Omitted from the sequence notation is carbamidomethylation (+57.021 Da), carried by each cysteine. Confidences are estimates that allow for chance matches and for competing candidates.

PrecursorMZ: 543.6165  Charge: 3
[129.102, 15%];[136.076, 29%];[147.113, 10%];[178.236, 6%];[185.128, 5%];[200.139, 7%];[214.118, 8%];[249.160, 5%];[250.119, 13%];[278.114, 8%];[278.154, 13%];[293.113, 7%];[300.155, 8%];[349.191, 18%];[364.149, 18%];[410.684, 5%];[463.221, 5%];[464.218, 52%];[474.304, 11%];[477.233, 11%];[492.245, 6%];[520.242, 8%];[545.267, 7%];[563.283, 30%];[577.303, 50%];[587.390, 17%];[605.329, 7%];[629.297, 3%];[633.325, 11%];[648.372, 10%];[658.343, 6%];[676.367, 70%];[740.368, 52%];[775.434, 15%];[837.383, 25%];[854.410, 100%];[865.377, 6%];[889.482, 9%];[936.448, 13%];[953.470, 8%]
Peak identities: 129.10: y1-H2O, 136.08: imm(Y), 147.11: y1, 185.13: int. AL, 200.14: b2, 214.12: int. VN, 250.12: int. NY-CO, 278.11: int. NY, 278.15: y2, 293.11: int. YE, 300.16: int. IDA, 349.19: y3, 364.15: int. YEA, 463.22: int. YIDA, 464.22: y4, 477.23: int. YEAL, 492.25: b4, 545.27: b5-H2O, 563.28: b5, 577.30: y5, 648.37: a6, 676.37: b6, 740.37: y6, 775.43: b7, 837.38: y7-NH3, 854.41: y7, 889.48: b8, 936.45: y8-NH3, 953.47: y8
Interpretation: AKYEALVNYIDAMK
Estimated confidence: 99%
Mods: none
Elemental formula: C74H117N17O22S
Monoisotopic mass: 1627.8280 Da
Explained intensity: 88%
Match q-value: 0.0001
Protein match: Pyrimidodiazepine synthase-like (LOC113501099, A0A7E5WB72)
Protein positions: 194-207
Observed mass: 1627.828 Da
Stretches of unproven order: A1-K2, Y3-E4

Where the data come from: Species in the dataset: Spodoptera frugiperda and Trichoplusia ni. Sample conditions: strain: High Five; material: cells; extract: tryptic peptides, high pH reversed-phase prefractionated; method: MaxQuant Andromeda peak list, HCD FTMS. Protease: trypsin. Fragment m/z values are singly charged equivalents where a charge could be assigned, and as recorded otherwise.